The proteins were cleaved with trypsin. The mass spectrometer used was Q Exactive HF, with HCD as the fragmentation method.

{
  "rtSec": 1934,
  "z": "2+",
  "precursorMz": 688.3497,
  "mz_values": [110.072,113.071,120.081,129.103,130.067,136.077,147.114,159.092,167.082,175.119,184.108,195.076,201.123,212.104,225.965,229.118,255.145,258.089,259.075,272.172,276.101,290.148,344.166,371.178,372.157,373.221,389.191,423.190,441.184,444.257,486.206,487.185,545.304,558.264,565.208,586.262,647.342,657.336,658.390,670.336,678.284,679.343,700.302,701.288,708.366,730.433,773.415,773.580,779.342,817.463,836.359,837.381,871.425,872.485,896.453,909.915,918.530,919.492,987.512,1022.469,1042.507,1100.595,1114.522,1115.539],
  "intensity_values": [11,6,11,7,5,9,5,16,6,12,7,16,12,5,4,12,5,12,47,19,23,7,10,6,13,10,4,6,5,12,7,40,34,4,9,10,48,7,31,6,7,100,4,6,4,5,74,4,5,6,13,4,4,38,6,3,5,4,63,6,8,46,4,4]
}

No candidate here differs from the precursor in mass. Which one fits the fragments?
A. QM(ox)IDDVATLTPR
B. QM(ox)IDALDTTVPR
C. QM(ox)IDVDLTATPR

QM(ox)IDVDLTATPR, labeled C.

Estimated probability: 99%
Ion assignments:
175.12 y1+
201.12 ID-CO internal
212.10 b2-CH4SO+
229.12 ID internal
255.15 y2-NH3+
258.09 b2-H2O+
259.08 b2-NH3+
272.17 y2+
276.10 b2+
371.18 b3-H2O+
372.16 b3-NH3+
373.22 y3+
444.26 y4+
486.21 b4-H2O+
487.19 b4-NH3+
545.30 y5+
658.39 y6+
679.34 parent-H2O++
700.30 b6-H2O+
701.29 b6-NH3+
773.42 y7+
872.49 y8+
987.51 y9+
1100.60 y10+